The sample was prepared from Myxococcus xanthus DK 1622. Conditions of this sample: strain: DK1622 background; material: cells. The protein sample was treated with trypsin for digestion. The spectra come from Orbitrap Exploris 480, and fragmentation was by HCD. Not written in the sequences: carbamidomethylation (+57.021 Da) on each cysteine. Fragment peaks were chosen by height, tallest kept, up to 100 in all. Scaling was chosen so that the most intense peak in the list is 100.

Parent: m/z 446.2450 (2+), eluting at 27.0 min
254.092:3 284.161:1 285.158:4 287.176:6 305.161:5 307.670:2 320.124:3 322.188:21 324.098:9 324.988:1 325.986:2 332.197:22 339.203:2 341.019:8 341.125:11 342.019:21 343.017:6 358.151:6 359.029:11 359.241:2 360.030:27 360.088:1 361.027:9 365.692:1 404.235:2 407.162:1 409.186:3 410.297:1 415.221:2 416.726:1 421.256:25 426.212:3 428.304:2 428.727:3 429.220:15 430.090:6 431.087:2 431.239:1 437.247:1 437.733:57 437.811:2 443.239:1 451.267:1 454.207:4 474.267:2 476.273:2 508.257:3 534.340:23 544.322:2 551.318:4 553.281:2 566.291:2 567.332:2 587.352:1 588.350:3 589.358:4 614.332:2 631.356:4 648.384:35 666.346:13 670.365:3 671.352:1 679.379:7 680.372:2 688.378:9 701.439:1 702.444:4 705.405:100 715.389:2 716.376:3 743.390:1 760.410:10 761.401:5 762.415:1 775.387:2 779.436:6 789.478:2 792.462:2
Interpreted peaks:
285.16 internal-GNL
305.16 y2-NH3
322.19 y2
341.13 b3-NH3
358.15 b3
421.26 y3
437.73 precursor-NH3^2
454.21 b4-NH3
534.34 y4
553.28 b5-NH3
631.36 y5-NH3
648.38 y5
688.38 y6-NH3
705.41 y6
Proposed peptide: WGNLVFR (0.99)
Modified residues: none
Calculated monoisotopic mass: 890.4763 Da
Error: -0.9 ppm
Share of listed intensity explained: 53%
Bond coverage: 5 of 6
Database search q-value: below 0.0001
Protein's organism: Myxococcus xanthus
Stretches of unproven order: F6-R7